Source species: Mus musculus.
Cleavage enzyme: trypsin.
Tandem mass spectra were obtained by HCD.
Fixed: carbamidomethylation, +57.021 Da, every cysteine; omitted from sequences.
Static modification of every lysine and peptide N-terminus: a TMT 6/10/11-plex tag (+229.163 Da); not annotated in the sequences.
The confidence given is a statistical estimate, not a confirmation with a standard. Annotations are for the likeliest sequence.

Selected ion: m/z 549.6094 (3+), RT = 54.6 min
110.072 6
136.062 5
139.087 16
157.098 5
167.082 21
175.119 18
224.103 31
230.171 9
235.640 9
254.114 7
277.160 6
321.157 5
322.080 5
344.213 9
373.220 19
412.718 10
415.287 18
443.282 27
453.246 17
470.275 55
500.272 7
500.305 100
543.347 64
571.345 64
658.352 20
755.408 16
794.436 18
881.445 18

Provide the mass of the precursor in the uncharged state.
Taking the proton mass 1.00728 off the m/z and then multiplying by 3 gives 1645.806 Da.

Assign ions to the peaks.
175.119 is y1 +R, 373.220 is y3 +PT, 470.275 is y4 +P, 235.640 is y4++, 658.352 is y6 +ST, 755.408 is y7 +P, 344.213 is b2 +GG, 443.282 is b3 +V, 500.305 is b4 +G, 571.345 is b5 +A, 453.246 is y4-NH3, 277.160 is y5-H2O++, 412.718 is y8-H3PO4++, 881.445 is y9-H3PO4, 794.436 is b8-H3PO4, 415.287 is a3, 543.347 is a5, 157.098 is internal GV, 322.080 is internal PGS(+79.97), 230.171 is tag ion

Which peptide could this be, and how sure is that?
GGVGAPGS(+79.97)PSTPPTR, firm, 99%

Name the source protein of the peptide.
Protein phosphatase 1H (Ppm1h, Q3UYC0), residues 213 to 227.

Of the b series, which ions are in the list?
b2, b3, b4 and b5.